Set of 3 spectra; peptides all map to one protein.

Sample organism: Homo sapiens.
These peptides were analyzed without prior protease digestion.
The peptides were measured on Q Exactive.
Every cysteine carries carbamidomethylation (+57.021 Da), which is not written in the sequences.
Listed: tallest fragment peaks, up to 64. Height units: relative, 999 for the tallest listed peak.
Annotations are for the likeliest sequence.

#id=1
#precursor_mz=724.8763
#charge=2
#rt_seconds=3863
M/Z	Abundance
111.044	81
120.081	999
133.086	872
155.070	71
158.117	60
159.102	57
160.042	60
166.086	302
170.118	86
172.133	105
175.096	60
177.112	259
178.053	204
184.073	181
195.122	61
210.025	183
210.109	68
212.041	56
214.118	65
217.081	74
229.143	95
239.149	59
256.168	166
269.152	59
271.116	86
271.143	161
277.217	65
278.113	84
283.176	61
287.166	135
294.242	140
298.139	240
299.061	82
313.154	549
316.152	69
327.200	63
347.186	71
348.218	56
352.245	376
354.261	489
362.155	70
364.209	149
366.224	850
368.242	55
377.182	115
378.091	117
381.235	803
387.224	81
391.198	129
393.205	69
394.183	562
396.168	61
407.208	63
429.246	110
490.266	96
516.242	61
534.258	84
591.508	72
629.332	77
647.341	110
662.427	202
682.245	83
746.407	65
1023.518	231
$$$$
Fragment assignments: y1 at 166.086 | y2 at 313.154 | b2 at 217.081 | b3 at 316.152 | b5 at 534.258 | b6 at 647.341 | b7 at 746.407 | b9 at 1023.518 | b3-H2O at 298.139 | b5-H2O at 516.242 | b6-H2O at 629.332 | internal LVN at 327.200 | internal VNY at 377.182 | internal NYI at 391.198 | internal LVNY at 490.266 | imm F at 120.081
First choice: DTVFALVNYIFF
Probability correct: 99%

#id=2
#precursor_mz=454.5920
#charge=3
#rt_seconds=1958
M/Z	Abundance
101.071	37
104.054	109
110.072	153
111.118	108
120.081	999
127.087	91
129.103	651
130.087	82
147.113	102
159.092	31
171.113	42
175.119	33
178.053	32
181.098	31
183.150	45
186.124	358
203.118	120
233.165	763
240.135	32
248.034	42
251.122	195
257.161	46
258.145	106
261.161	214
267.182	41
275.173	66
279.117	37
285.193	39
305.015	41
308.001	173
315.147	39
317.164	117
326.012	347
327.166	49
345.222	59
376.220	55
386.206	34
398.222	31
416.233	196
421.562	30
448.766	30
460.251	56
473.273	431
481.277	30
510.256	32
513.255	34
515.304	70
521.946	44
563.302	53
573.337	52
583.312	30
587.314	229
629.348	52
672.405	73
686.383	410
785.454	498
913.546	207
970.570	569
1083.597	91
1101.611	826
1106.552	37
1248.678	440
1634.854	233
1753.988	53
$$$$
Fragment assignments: y1 at 147.113 | y2 at 275.173 | y3 at 376.220 | y4 at 473.273 | y5 at 587.314 | y6 at 686.383 | y7 at 785.454 | y8 at 913.546 | y9 at 970.570 | y10 at 1101.611 | y11 at 1248.678 | b2 at 261.161 | y1-H2O at 129.103 | y1-NH3 at 130.087 | y2-H2O at 257.161 | y2-NH3 at 258.145 | y8-NH3^2 at 448.766 | y10-H2O at 1083.597 | a2 at 233.165 | internal GK at 186.124 | internal FM-CO at 251.122 | internal FM at 279.117 | internal GKV at 285.193 | internal MGK at 317.164 | internal PTQ at 327.166 | internal MGKV at 416.233 | imm Q at 101.071 | imm M at 104.054 | imm F at 120.081
First choice: LFMGKVVNPTQK
Probability correct: 99%

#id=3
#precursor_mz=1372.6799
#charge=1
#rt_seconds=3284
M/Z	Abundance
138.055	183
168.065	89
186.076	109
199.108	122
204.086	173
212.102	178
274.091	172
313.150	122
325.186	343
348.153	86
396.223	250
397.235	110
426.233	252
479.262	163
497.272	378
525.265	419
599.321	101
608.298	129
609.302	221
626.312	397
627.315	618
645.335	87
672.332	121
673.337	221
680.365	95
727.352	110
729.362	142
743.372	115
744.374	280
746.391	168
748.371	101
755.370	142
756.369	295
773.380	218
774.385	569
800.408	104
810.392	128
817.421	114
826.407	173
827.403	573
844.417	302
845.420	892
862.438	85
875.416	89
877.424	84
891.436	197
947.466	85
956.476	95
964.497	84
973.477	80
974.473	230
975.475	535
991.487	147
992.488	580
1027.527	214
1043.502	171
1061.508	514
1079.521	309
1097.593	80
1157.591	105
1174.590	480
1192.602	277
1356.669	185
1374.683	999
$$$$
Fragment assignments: b2 at 199.108 | b3 at 313.150 | b4 at 426.233 | b5 at 497.272 | b6 at 626.312 | b7 at 773.380 | b8 at 844.417 | b9 at 991.487 | y6-H2O at 729.362 | b6-H2O at 608.298 | b7-H2O at 755.370 | b8-H2O at 826.407 | b9-H2O at 973.477 | internal PNL at 325.186 | internal AEF at 348.153 | internal PNLA at 396.223 | internal PNLAE at 525.265 | internal PNLAEF at 672.332
First choice: TPNLAEFAFSLY
Probability correct: 99%

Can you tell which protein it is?
Alpha-1-antitrypsin (SERPINA1, P01009).

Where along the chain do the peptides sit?
TPNLAEFAFSLY (51-62), DTVFALVNYIFF (203-214), LFMGKVVNPTQK (407-418).

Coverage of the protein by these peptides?
36/418 residues (9%).